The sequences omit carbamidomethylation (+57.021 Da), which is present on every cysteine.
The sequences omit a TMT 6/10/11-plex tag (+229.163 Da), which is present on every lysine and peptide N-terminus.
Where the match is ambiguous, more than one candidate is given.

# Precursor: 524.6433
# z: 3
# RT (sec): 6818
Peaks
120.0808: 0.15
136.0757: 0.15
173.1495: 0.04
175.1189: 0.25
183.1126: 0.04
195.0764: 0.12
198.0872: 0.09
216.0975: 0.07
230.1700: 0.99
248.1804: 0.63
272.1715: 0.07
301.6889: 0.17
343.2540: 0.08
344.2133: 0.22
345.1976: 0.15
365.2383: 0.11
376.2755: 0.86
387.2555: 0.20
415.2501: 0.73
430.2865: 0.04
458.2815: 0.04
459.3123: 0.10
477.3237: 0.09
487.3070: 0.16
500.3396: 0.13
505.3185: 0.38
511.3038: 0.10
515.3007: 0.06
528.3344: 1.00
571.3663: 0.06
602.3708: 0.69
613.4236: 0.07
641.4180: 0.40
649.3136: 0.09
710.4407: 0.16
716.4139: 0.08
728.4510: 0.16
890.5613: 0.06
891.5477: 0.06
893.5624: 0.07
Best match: NALLSQNPEK
Confidence: 99%
Theoretical neutral mass: 1570.9085 Da
Precursor mass error: -0.2 ppm
Backbone bonds with an ion: 9 of 9
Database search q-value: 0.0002
Organism: Homo sapiens
Observed mass: 1570.908 Da
Order not shown by the fragments: none
Ions assigned:
376.2755: y1
505.3185: y2
602.3708: y3
301.6889: y3²⁺
716.4139: y4
344.2133: b1
415.2501: b2
528.3344: b3
641.4180: b4
728.4510: b5
487.3070: y2-H2O
511.3038: b3-NH3
710.4407: b5-H2O
387.2555: a2
500.3396: a3
613.4236: a4
198.0872: internal SQ-H2O
216.0975: internal SQ
230.1700: whole tag

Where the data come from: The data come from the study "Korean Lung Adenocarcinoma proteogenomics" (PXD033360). The material is from Homo sapiens. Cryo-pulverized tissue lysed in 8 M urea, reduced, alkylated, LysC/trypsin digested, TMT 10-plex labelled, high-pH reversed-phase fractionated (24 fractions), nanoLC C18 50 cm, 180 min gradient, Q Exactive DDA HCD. Recorded for this sample: material: lung tissue; clinical group: never-smoker lung adenocarcinoma without EGFR or ALK alteration; extract: tryptic peptides, high-pH reversed-phase fraction, global proteome; fraction: 4. The sample was digested using trypsin. Acquisition details: instrument Q Exactive, fragmentation HCD.